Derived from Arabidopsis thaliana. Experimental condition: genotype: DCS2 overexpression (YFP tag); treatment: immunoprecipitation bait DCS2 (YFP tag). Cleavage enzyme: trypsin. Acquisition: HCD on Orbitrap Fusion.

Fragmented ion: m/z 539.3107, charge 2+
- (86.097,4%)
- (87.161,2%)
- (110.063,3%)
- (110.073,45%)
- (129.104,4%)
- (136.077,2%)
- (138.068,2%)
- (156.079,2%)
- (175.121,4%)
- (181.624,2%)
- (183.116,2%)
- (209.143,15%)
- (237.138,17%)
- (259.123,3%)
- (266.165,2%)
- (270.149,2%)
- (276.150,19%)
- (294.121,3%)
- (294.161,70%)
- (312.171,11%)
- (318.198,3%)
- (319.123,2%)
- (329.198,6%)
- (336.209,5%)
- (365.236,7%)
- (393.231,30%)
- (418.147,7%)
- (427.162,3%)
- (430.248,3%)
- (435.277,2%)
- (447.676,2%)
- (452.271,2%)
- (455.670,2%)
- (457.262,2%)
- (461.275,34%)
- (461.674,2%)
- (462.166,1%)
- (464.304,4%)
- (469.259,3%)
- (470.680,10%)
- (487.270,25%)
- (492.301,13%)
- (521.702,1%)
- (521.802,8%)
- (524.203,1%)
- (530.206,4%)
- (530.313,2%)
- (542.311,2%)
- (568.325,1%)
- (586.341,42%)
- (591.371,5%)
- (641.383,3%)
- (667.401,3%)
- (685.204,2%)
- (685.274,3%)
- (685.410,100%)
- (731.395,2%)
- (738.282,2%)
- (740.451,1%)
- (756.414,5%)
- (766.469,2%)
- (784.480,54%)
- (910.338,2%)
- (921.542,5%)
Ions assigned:
y1	175.121
y3	329.198
y4	430.248
y5	487.270
y6	586.341
y7	685.410
y8	784.480
y9	921.542
y9²⁺	461.275
b3	294.161
b4	393.231
b5	492.301
b6	591.371
y3-NH3	312.171
y5-H2O	469.259
y6-H2O	568.325
y7-H2O	667.401
y8-H2O	766.469
y9-H2O²⁺	452.271
b3-H2O	276.150
a2	129.104
a3	266.165
a4	365.236
a5	464.304
precursor-H2O²⁺	530.313
internal VH-CO	209.143
internal VH	237.138
internal VHV	336.209
internal VHVV	435.277
immonium H	110.073
Peptide call: GVHVVVGTPGR, 99%
Share of listed intensity explained: 85%
Bond coverage: 8 of 10
Neutral mass: 1076.607 Da
Order taken from the database: G1-V2, P9-G10